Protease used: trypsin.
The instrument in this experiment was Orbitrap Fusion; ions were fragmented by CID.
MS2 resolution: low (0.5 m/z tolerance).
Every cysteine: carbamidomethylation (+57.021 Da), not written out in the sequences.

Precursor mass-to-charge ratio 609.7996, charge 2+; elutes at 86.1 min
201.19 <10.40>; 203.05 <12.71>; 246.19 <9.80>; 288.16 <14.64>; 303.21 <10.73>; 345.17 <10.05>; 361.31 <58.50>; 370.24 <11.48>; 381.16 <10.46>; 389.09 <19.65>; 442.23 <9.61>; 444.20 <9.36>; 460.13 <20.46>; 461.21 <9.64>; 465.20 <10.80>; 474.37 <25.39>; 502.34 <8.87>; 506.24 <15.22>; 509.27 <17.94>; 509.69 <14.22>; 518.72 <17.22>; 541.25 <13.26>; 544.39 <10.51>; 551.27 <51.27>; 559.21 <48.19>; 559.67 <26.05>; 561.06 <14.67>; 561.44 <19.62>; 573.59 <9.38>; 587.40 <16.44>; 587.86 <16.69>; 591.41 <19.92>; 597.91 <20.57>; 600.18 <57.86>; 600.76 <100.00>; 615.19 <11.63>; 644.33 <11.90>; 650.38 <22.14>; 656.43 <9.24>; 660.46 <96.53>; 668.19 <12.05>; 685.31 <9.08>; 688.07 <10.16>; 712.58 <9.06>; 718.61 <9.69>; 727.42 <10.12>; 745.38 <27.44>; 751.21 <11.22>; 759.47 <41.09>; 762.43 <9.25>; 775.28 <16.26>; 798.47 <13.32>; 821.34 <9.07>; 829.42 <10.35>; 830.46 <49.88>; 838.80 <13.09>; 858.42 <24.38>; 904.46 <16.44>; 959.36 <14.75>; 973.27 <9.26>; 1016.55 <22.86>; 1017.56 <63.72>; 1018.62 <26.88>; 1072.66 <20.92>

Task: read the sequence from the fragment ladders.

Precursor: m/z 609.7996; charge: 2+; neutral mass: 1217.585 Da.

y-ion ladder, read starting at the C-terminus, from H2O plus a proton (19.018):
y2 246.19: +227.17 = a gap consistent with A + R, or K/Q + V, or L/I + N
y3 361.31: +115.12 = D
y4 474.37: +113.06 = L/I
y5 660.46: +186.09 = W
y6 759.47: +99.01 = V
y7 830.46: +70.99 = A
y8 959.36: +128.90 = E
y9 1016.55: +57.19 = G
From the last y ion to the intact peptide (MH+): 202.04 = a gap consistent with A + M, or D + S, or T + T

b ladder, starting at 1.007 for a proton, read from the N-terminus:
b2 203.05: +202.04 = a gap consistent with A + M, or D + S, or T + T
b 389.09: +186.04 = a gap consistent with W, or A + D, or E + G, or S + V
b 460.13: +71.04 = A
b 559.21: +99.08 = V
b 745.38: +186.17 = W
b 858.42: +113.04 = L/I
b 973.27: +114.85 = D
b 1072.66: +99.39 = V
The whole peptide (MH+ - H2O) lies 127.92 above the last b ion, matching K/Q

These steps get as far as <202.04>GEAVWLDV(K/Q), leaving the gaps open. I and L are not distinguished.

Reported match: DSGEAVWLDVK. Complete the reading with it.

The gap of 202.04 is DS, calculated 202.059.
The peptide's calculated mass is 1217.593 Da.

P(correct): 99%
Interpreted peaks: 600.76 [prec-H2O^2+], 660.46 [y5], 361.31 [y3], 830.46 [y7], 559.21 [b6], 759.47 [y6], 745.38 [b7], 474.37 [y4], 858.42 [b8], 1016.55 [y9], 1072.66 [b10], 460.13 [b5], 389.09 [b4], 959.36 [y8], 541.25 [b6-H2O], 203.05 [b2], 727.42 [b7-H2O], 246.19 [y2], 442.23 [b5-H2O], 973.27 [b9]